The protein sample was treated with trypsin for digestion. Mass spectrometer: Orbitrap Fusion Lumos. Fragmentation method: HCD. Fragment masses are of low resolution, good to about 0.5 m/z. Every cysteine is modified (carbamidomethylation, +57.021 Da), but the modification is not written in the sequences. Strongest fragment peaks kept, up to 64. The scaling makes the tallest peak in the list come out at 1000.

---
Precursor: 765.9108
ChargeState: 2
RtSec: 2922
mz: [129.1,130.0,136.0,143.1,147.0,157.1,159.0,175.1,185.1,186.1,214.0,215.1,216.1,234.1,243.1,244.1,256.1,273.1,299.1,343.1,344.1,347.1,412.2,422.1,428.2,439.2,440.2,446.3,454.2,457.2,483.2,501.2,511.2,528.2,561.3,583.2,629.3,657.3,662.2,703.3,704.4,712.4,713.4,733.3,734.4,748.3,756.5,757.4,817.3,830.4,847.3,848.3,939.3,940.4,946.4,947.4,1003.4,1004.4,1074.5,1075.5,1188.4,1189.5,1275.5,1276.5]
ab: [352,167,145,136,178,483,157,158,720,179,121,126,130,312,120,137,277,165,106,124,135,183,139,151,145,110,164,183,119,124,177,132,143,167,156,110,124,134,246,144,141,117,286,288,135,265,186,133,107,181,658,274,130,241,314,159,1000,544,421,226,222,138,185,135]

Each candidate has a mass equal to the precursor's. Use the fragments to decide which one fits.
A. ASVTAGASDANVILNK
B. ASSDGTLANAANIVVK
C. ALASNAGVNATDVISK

ALASNAGVNATDVISK, option C.

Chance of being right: 99%
Fragment annotation:
m/z 147.0: y1
m/z 234.1: y2
m/z 347.1: y3
m/z 446.3: y4
m/z 561.3: y5
m/z 662.2: y6
m/z 733.3: y7
m/z 847.3: y8
m/z 946.4: y9
m/z 1003.4: y10
m/z 1074.5: y11
m/z 1188.4: y12
m/z 1275.5: y13
m/z 185.1: b2
m/z 256.1: b3
m/z 343.1: b4
m/z 457.2: b5
m/z 528.2: b6
m/z 129.1: y1-H2O
m/z 216.1: y2-H2O
m/z 428.2: y4-H2O
m/z 439.2: b5-H2O
m/z 440.2: b5-NH3
m/z 511.2: b6-NH3
m/z 157.1: a2
m/z 734.4: y7 isotope
m/z 848.3: y8 isotope
m/z 947.4: y9 isotope
m/z 1004.4: y10 isotope
m/z 1075.5: y11 isotope
m/z 1189.5: y12 isotope
m/z 1276.5: y13 isotope